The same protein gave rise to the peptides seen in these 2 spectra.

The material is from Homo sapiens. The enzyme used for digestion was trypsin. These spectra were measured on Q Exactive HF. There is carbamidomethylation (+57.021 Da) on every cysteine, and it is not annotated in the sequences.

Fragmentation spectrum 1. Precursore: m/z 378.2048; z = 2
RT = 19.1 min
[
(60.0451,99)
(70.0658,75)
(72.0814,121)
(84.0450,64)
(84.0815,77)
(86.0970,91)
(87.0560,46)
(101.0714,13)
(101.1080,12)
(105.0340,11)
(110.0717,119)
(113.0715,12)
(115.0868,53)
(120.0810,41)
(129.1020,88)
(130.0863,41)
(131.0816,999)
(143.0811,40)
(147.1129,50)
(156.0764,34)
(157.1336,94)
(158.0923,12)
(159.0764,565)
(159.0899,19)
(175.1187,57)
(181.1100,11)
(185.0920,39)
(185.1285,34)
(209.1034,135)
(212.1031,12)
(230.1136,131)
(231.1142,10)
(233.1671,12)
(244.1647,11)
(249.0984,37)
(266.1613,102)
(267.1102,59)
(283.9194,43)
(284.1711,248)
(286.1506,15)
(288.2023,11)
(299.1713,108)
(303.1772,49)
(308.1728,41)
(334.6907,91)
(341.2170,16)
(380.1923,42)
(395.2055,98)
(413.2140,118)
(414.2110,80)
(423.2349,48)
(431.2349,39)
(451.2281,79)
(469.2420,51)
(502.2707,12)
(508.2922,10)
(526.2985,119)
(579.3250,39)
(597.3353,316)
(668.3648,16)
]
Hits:
* SAALEHK: 0.99
Fragment ions: 60.0451 a1+, 84.0450 E-H2O immonium, 84.0815 K-NH3 immonium, 86.0970 L/I immonium, 101.1080 K immonium, 110.0717 H immonium, 115.0868 int(AA-CO), 129.1020 y1-H2O+, 130.0863 y1-NH3+, 131.0816 a2+, 143.0811 int(AA), 147.1129 y1+, 157.1336 int(AL-CO), 159.0764 b2+, 185.1285 int(AL), 212.1031 b3-H2O+, 230.1136 b3+, 231.1142 b3+ isotope, 249.0984 int(EH-H2O), 266.1613 y2-H2O+, 267.1102 int(EH), 284.1711 y2+, 299.1713 y5++, 334.6907 y6++, 380.1923 int(LEH), 395.2055 y3-H2O+, 413.2140 y3+, 451.2281 int(ALEH), 508.2922 y4-H2O+, 526.2985 y4+, 579.3250 y5-H2O+, 597.3353 y5+

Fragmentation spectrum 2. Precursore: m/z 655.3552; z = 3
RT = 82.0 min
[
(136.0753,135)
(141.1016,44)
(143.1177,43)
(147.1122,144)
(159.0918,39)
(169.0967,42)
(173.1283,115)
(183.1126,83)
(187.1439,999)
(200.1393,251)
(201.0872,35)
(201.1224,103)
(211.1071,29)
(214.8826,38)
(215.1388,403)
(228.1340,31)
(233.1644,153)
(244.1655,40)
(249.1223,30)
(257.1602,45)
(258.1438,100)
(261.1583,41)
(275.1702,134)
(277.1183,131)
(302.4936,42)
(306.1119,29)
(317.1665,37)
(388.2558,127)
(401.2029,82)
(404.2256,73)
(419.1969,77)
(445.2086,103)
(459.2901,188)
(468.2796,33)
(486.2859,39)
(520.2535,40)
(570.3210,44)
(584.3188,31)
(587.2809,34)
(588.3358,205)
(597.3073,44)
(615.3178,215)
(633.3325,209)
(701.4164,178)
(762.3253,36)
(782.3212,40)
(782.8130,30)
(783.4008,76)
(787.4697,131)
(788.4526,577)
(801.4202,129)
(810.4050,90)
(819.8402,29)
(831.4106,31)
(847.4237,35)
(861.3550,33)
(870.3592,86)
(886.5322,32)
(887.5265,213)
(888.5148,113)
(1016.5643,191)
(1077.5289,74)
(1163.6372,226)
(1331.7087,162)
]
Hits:
* TILGTM(ox)PAFEVSLQ(deam)ALQK: 0.99
Fragment ions: 141.1016 int(PA-CO), 147.1122 y1+, 169.0967 int(PA), 173.1283 int(SL-CO), 183.1126 int(SL-H2O), 187.1439 a2+, 201.0872 int(Q(deam)A), 201.1224 int(SL), 215.1388 b2+, 249.1223 int(FE-CO), 257.1602 y2-H2O+, 258.1438 y2-NH3+, 275.1702 y2+, 277.1183 int(FE), 306.1119 int(GTM(ox)), 388.2558 y3+, 401.2029 int(SLQ(deam)A), 419.1969 int(LGTM(ox)), 445.2086 int(PAFE), 459.2901 y4+, 468.2796 b5-H2O+, 486.2859 b5+, 588.3358 y5+, 615.3178 b6-H2O+, 633.3325 b6+, 701.4164 y6+, 783.4008 b8-H2O+, 788.4526 y7+, 801.4202 b8+, 810.4050 y15-NH3++, 887.5265 y8+, 1016.5643 y9+, 1077.5289 b10+, 1163.6372 y10+, 1331.7087 y12+

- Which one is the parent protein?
  Apolipoprotein B-100 (APOB, P04114).